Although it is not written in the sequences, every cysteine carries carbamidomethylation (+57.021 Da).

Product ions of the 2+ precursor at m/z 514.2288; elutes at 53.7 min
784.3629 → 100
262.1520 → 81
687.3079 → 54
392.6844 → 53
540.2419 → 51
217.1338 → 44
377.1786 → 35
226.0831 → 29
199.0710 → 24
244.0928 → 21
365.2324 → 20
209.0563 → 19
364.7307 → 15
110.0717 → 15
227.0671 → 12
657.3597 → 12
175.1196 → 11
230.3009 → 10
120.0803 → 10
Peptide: ENPFYDSR, high
Elemental formula: C45H62N12O16; Intensity explained: 74%; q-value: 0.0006; From protein: Clathrin heavy chain (BV898_03990, A0A1W0X496); Position in protein: 901-908
Peak annotations:
120.0803 imm(F)
175.1196 y1
226.0831 b2-H2O
227.0671 b2-NH3
244.0928 b2
262.1520 y2
377.1786 y3
392.6844 y6 2+
540.2419 y4
687.3079 y5
784.3629 y6

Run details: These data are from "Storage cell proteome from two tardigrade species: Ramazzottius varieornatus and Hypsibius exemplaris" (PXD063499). The study covers Ramazzottius varieornatus and Hypsibius exemplaris. Sample conditions: material: storage cells; treatment: starved 48 h. The proteins were cleaved with trypsin. Peptides were fragmented with HCD and the spectra were recorded on Orbitrap Exploris 480.